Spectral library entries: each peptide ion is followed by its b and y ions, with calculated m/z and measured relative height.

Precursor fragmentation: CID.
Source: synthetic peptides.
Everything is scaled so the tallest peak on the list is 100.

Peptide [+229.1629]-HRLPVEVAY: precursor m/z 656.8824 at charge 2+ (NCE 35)
	253.118=3.0 [y2+]
	367.229=3.0 [b1+]
	416.771=6.0 [b5++]
	481.229=80.0 [y4+]
	523.330=5.0 [b2+]
	530.827=64.0 [b7++]
	566.345=100.0 [b8++]
	636.414=6.0 [b3+]
	677.350=1.0 [y6+]
	790.435=2.0 [y7+]
	832.535=3.0 [b5+]
	946.536=4.0 [y8+]
	961.578=9.0 [b6+]
	1060.646=6.0 [b7+]
	1131.684=2.0 [b8+]

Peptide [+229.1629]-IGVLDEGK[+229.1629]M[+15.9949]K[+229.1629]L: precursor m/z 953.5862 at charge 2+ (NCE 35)
	343.254=9.0 [b1+]
	400.276=9.0 [b2+]
	489.360=6.0 [y2+]
	499.344=20.0 [b3+]
	525.841=3.0 [y5++]
	590.362=23.0 [y6++]
	612.428=15.0 [b4+]
	635.892=1.0 [b8++]
	636.395=4.0 [y3+]
	647.876=2.0 [y7++]
	704.418=3.0 [y8++]
	709.410=1.0 [b9++]
	727.455=100.0 [b5+]
	782.463=10.0 [y10++]
	856.498=70.0 [b6+]
	888.039=18.0 [b10++]
	913.519=19.0 [b7+]
	993.653=2.0 [y4+]
	1050.675=18.0 [y5+]
	1179.717=42.0 [y6+]
	1270.777=10.0 [b8+]
	1294.744=12.0 [y7+]
	1407.828=8.0 [y8+]
	1417.812=2.0 [b9+]
	1506.897=2.0 [y9+]
	1563.918=9.0 [y10+]

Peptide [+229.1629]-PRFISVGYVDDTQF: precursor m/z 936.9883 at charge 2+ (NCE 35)
	483.324=2.0 [b2+]
	493.803=3.0 [b7++]
	575.335=10.0 [b8++]
	625.246=10.0 [y5+]
	630.393=2.0 [b3+]
	682.382=60.0 [b10++]
	724.315=2.0 [y6+]
	739.896=100.0 [b11++]
	743.477=9.0 [b4+]
	790.420=20.0 [b12++]
	830.509=5.0 [b5+]
	854.449=41.0 [b13++]
	887.378=2.0 [y7+]
	929.577=2.0 [b6+]
	986.598=7.0 [b7+]
	1043.468=1.0 [y9+]
	1130.500=1.0 [y10+]
	1149.662=12.0 [b8+]
	1248.730=12.0 [b9+]
	1363.757=5.0 [b10+]
	1478.784=7.0 [b11+]
	1579.832=4.0 [b12+]

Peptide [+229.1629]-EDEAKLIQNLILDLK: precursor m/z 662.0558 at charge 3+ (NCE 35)
	260.197=18.0 [y2+]
	359.213=3.0 [b1+]
	375.224=4.0 [y3+]
	401.711=2.0 [b5++]
	414.763=1.0 [y7++]
	458.253=16.0 [b6++]
	474.240=9.0 [b2+]
	488.308=10.0 [y4+]
	514.795=16.0 [b7++]
	578.824=10.0 [b8++]
	591.876=2.0 [y10++]
	601.392=15.0 [y5+]
	603.282=9.0 [b3+]
	635.846=11.0 [b9++]
	655.924=6.0 [y11++]
	674.319=11.0 [b4+]
	691.443=8.0 [y12++]
	692.388=7.0 [b10++]
	714.476=5.0 [y6+]
	748.930=6.0 [b11++]
	755.964=5.0 [y13++]
	802.414=12.0 [b5+]
	805.472=10.0 [b12++]
	813.477=2.0 [y14++]
	828.519=10.0 [y7+]
	862.985=100.0 [b13++]
	915.498=10.0 [b6+]
	919.527=6.0 [b14++]
	956.578=14.0 [y8+]
	1028.583=3.0 [b7+]
	1069.662=6.0 [y9+]
	1182.746=4.0 [y10+]
	1310.841=2.0 [y11+]

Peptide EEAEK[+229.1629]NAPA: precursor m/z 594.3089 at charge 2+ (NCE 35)
	187.108=33.0 [y2+]
	258.145=6.0 [y3+]
	330.130=1.0 [b3+]
	372.188=5.0 [y4+]
	408.719=2.0 [b5++]
	429.748=3.0 [y6++]
	465.266=10.0 [y7++]
	465.740=3.0 [b6++]
	501.259=71.0 [b7++]
	529.788=5.0 [y8++]
	549.785=42.0 [b8++]
	729.446=4.0 [y5+]
	816.430=7.0 [b5+]
	858.488=4.0 [y6+]
	929.525=3.0 [y7+]
	930.473=7.0 [b6+]
	1001.510=100.0 [b7+]

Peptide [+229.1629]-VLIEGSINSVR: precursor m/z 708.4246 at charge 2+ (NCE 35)
	274.187=2.0 [y2+]
	329.239=53.0 [b1+]
	361.219=5.0 [y3+]
	442.323=56.0 [b2+]
	475.262=4.0 [y4+]
	544.309=1.0 [y10++]
	555.407=37.0 [b3+]
	588.346=4.0 [y5+]
	675.378=11.0 [y6+]
	684.449=64.0 [b4+]
	732.400=69.0 [y7+]
	741.471=8.0 [b5+]
	828.503=26.0 [b6+]
	861.442=58.0 [y8+]
	941.587=13.0 [b7+]
	974.527=63.0 [y9+]
	1055.630=14.0 [b8+]
	1087.611=100.0 [y10+]
	1142.662=10.0 [b9+]
	1241.730=9.0 [b10+]

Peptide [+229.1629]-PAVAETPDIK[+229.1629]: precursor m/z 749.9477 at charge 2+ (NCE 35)
	376.276=3.0 [y1+]
	398.260=5.0 [b2+]
	489.360=19.0 [y2+]
	497.328=7.0 [b3+]
	568.366=4.0 [b4+]
	586.840=1.0 [y9++]
	604.387=1.0 [y3+]
	697.408=8.0 [b5+]
	701.440=100.0 [y4+]
	798.456=7.0 [b6+]
	802.487=5.0 [y5+]
	931.530=3.0 [y6+]
	1002.567=8.0 [y7+]
	1010.536=15.0 [b8+]
	1101.635=2.0 [y8+]
	1123.620=3.0 [b9+]

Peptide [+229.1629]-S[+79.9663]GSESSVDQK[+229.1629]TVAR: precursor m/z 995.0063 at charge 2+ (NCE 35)
	397.169=3.0 [b1+]
	446.272=2.0 [y4+]
	660.378=4.0 [y10++]
	670.265=3.0 [b4+]
	757.297=1.0 [b5+]
	796.926=14.0 [y13++]
	803.530=4.0 [y5+]
	822.898=1.0 [b11++]
	907.951=5.0 [b13++]
	931.589=100.0 [y6+]
	943.397=2.0 [b7+]
	1046.616=6.0 [y7+]
	1058.424=34.0 [b8+]
	1145.684=3.0 [y8+]
	1186.483=1.0 [b9+]
	1232.716=4.0 [y9+]
	1319.748=12.0 [y10+]
	1448.791=2.0 [y11+]
	1543.740=1.0 [b10+]
	1592.844=7.0 [y13+]
	1814.894=2.0 [b13+]

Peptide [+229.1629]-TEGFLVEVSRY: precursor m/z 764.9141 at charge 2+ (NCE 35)
	331.218=6.0 [b1+]
	338.182=1.0 [y2+]
	376.701=2.0 [y6++]
	425.214=4.0 [y3+]
	460.260=12.0 [b2+]
	506.777=2.0 [y8++]
	517.282=5.0 [b3+]
	524.283=19.0 [y4+]
	535.287=2.0 [y9++]
	599.809=2.0 [y10++]
	653.325=6.0 [y5+]
	664.350=21.0 [b4+]
	674.377=100.0 [b10++]
	752.394=5.0 [y6+]
	777.434=20.0 [b5+]
	865.478=7.0 [y7+]
	876.503=19.0 [b6+]
	1005.545=35.0 [b7+]
	1012.546=4.0 [y8+]
	1069.568=23.0 [y9+]
	1104.614=9.0 [b8+]
	1191.646=5.0 [b9+]
	1198.610=10.0 [y10+]

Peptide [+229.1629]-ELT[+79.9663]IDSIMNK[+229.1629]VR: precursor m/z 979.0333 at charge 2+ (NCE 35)
	359.213=11.0 [b1+]
	472.297=11.0 [b2+]
	538.826=10.0 [y7++]
	631.445=5.0 [y3+]
	653.311=5.0 [b3+]
	743.389=3.0 [y10++]
	745.488=10.0 [y4+]
	766.395=5.0 [b4+]
	799.931=5.0 [y11++]
	842.443=14.0 [b10++]
	876.529=23.0 [y5+]
	881.422=88.0 [b5+]
	891.977=17.0 [b11++]
	968.454=1.0 [b6+]
	989.613=6.0 [y6+]
	1076.645=100.0 [y7+]
	1191.672=29.0 [y8+]
	1212.578=3.0 [b8+]
	1304.756=42.0 [y9+]
	1485.770=1.0 [y10+]
	1598.854=3.0 [y11+]
	1683.879=2.0 [b10+]
	1782.948=5.0 [b11+]